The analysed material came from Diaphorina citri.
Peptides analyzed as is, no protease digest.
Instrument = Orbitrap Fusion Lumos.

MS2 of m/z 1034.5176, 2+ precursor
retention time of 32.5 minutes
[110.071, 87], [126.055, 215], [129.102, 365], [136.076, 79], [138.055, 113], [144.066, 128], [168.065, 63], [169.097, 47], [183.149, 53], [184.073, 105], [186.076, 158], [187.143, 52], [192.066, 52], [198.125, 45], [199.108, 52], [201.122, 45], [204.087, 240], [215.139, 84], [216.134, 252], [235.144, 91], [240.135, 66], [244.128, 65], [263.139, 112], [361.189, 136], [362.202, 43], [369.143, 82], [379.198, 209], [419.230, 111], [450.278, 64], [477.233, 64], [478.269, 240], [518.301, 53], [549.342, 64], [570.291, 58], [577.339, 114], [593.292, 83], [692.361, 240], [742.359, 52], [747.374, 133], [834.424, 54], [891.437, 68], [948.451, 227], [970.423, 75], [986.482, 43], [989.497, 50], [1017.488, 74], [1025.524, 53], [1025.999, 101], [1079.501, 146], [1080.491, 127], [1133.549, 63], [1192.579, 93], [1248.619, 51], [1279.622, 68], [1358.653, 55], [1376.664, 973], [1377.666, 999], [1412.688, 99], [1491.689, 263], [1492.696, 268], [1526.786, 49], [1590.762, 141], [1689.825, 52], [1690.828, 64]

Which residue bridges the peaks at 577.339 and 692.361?
A difference of 115.022 is observed; it matches aspartate (D), residue mass 115.027.

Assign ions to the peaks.
136.08 -> immonium Y; 198.13 -> b2-H2O; 199.11 -> b2-NH3; 201.12 -> int(SL); 216.13 -> b2; 235.14 -> int(YV-CO); 244.13 -> y2; 263.14 -> int(YV); 361.19 -> b3-H2O; 379.20 -> b3; 477.23 -> int(YVVD); 478.27 -> b4; 549.34 -> a5; 577.34 -> b5; 692.36 -> b6; 747.37 -> y6; 834.42 -> y7; 891.44 -> y8; 948.45 -> y9; 1025.52 -> precursor-H2O 2+; 1026.00 -> precursor-NH3 2+; 1079.50 -> y10; 1192.58 -> y11; 1279.62 -> y12; 1358.65 -> y13-H2O; 1376.66 -> y13; 1377.67 -> y13 M+1; 1491.69 -> y14; 1492.70 -> y14 M+1; 1590.76 -> y15; 1689.83 -> y16; 1690.83 -> y16 M+1

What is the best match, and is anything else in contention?
  SKYVVDPSLMGGSPYSRPQ (prob. 99%)